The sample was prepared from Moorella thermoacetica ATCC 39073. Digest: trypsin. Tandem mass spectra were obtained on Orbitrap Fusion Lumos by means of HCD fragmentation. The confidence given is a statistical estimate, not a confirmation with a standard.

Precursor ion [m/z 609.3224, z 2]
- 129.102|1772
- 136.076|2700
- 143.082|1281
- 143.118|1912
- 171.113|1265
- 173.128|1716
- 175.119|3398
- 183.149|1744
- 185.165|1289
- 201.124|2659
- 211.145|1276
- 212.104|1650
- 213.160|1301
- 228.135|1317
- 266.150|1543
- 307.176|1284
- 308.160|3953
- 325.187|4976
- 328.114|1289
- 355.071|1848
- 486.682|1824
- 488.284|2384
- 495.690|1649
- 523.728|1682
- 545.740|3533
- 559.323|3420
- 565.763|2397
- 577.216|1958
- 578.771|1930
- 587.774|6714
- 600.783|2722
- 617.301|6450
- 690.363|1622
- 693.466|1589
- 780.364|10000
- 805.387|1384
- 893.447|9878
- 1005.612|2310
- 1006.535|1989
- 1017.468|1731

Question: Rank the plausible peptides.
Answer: NPILYGGAQER
Certainty: 90%

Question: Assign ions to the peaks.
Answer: {"136.076": "immonium Y", "175.119": "y_1", "183.149": "internal PI-CO", "211.145": "internal PI", "212.104": "b_2", "307.176": "b_3-H2O", "308.160": "b_3-NH3", "325.187": "b_3", "617.301": "y_6", "780.364": "y_7", "893.447": "y_8", "1006.535": "y_9"}

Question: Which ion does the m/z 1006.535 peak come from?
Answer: At m/z 1006.535 the ion is y_9, which denotes the last 9 residues (ILYGGAQER), charge 1+.

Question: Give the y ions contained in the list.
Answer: y1, y6, y7, y8 and y9.